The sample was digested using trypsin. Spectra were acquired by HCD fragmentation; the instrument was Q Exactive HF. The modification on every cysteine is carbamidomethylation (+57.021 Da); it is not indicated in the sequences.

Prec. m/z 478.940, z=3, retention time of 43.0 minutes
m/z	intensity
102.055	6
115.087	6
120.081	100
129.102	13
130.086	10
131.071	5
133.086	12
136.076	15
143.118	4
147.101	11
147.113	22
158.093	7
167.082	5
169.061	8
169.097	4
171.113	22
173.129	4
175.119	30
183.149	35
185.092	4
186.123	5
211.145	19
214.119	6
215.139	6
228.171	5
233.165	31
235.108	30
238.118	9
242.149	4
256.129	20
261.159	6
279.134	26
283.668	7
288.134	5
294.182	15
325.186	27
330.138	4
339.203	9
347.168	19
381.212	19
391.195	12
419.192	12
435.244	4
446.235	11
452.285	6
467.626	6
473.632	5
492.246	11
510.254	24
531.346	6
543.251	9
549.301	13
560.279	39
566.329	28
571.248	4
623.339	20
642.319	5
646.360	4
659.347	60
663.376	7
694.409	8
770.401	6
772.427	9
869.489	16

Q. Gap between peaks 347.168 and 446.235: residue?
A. Between the peaks lies a gap of 99.067, matching valine (V), for which the residue mass is 99.068.

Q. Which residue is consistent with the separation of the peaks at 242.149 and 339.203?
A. With a residue mass of 97.053, proline (P) matches the gap of 97.054.

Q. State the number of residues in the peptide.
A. Residues: 14.

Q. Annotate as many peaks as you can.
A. 175.119 -> y1 +R, 347.168 -> y3 +GD, 446.235 -> y4 +V, 560.279 -> y5 +N, 659.347 -> y6 +V, 772.427 -> y7 +I, 869.489 -> y8 +P, 435.244 -> y8(2+), 171.113 -> b2 +IG, 242.149 -> b3 +A, 339.203 -> b4 +P, 452.285 -> b5 +L, 566.329 -> b6 +N, 663.376 -> b7 +P, 158.093 -> y1-17, 330.138 -> y3-17, 543.251 -> y5-17, 642.319 -> y6-17, 549.301 -> b6-17, 646.360 -> b7-17, 143.118 -> a2, 325.186 -> internal PLN

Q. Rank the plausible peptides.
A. IGAPLNPIVNVGDR [99%]

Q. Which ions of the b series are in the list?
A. b2, b3, b4, b5, b6 and b7.